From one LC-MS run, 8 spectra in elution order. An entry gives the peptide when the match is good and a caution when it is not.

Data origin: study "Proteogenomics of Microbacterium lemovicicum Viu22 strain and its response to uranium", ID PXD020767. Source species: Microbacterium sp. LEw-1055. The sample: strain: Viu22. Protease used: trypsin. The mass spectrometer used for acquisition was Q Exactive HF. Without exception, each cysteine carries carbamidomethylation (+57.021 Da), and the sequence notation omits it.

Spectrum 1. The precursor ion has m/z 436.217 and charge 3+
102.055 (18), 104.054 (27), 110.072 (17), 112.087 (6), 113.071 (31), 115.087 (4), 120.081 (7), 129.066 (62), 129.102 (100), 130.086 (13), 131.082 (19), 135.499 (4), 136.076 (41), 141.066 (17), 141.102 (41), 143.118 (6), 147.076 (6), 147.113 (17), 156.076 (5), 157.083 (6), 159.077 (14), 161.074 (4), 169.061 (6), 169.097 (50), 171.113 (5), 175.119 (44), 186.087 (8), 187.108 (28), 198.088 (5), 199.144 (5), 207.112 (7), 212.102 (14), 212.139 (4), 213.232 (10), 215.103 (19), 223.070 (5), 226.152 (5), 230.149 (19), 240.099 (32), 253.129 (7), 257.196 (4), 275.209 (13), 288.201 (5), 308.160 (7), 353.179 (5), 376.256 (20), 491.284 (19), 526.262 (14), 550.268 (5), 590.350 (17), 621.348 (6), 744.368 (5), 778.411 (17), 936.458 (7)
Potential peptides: not identified

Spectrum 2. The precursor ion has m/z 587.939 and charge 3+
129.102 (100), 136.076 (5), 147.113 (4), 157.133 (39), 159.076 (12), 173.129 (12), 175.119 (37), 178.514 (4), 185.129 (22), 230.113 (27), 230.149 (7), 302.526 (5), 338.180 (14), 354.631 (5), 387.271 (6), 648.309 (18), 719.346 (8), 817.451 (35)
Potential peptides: no reliable match

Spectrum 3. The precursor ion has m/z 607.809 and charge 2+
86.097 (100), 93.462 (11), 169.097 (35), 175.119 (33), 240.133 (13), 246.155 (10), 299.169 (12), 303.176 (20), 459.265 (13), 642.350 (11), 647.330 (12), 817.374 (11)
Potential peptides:
1. GALGVEGGDAAAAR - fairly high, 90%
Chemical formula: C49H83N17O19
Peak annotations:
m/z 86.097: immonium L/I
m/z 175.119: y1+
m/z 246.155: y2+
m/z 299.169: b4+
m/z 459.265: y5+
m/z 817.374: y9+

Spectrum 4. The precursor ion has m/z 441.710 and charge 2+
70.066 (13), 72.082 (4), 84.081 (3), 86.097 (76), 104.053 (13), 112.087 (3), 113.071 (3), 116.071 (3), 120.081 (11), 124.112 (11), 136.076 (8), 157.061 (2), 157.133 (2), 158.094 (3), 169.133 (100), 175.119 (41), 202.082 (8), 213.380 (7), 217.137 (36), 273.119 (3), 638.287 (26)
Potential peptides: none found

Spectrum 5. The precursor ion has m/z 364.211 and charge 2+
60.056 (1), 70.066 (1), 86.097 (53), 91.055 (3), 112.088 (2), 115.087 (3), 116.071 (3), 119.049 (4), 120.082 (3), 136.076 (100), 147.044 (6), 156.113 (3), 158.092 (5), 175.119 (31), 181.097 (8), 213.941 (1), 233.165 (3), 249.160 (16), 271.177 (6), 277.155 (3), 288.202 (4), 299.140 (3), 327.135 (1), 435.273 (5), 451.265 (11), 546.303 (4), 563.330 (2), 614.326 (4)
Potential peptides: unknown

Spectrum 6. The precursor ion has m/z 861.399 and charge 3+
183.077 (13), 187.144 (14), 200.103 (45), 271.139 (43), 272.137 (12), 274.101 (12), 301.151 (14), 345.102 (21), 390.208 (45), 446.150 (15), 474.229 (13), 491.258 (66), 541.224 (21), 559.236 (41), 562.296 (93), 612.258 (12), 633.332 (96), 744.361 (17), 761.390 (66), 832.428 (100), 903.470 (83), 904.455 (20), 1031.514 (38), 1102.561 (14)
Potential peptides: no confident match

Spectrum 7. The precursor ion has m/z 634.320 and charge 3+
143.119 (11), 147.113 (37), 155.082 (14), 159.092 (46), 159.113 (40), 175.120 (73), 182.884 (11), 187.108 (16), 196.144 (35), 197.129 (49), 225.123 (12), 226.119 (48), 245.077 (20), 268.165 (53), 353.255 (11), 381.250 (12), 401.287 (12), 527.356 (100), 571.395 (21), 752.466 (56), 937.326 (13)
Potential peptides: none found

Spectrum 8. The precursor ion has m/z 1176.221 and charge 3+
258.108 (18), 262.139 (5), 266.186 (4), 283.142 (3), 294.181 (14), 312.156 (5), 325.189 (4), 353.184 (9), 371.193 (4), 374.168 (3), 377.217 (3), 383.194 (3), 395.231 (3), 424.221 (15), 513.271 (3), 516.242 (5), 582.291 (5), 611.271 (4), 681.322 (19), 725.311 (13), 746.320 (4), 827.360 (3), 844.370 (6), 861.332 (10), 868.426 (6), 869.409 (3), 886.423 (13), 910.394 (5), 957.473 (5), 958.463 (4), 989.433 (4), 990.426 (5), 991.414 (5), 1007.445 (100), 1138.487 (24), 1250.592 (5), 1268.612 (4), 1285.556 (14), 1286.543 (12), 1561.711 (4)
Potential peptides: no confident match